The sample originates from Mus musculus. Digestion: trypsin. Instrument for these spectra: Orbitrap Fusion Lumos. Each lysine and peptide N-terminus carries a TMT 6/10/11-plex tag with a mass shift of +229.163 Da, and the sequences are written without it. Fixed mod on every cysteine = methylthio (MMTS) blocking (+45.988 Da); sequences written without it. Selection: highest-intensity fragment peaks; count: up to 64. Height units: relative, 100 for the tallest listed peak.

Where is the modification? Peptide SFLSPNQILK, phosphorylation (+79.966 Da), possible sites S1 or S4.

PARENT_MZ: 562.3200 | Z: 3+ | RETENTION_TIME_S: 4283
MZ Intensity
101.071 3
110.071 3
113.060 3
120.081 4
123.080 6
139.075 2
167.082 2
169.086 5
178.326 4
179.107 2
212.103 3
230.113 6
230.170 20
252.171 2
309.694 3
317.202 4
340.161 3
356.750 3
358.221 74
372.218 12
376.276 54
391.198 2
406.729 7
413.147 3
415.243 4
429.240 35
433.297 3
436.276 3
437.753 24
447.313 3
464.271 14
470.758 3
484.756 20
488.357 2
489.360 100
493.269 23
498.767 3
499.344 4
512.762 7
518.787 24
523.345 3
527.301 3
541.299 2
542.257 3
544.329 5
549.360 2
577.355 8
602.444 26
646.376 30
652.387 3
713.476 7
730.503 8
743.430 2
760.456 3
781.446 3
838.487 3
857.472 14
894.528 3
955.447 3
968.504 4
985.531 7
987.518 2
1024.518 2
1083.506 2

S4 fits b1 at 317.202, b2 at 464.271 and b3 at 577.355; the alternative, S1, fails to. So it is S4: SFLS(ph)PNQILK.

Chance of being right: 99%
Ions assigned:
489.360 → y2
376.276 → y1
646.376 → b4-H3PO4
602.444 → y3
230.170 → cleaved tag
464.271 → b2
857.472 → b6-H3PO4
730.503 → y4
577.355 → b3
713.476 → y4-NH3
985.531 → b7-H3PO4
120.081 → Imm-F
317.202 → b1
212.103 → int PN
955.447 → b6
101.071 → Imm-Q
340.161 → int PNQ
436.276 → a2
1083.506 → b7
743.430 → b5-H3PO4
549.360 → a3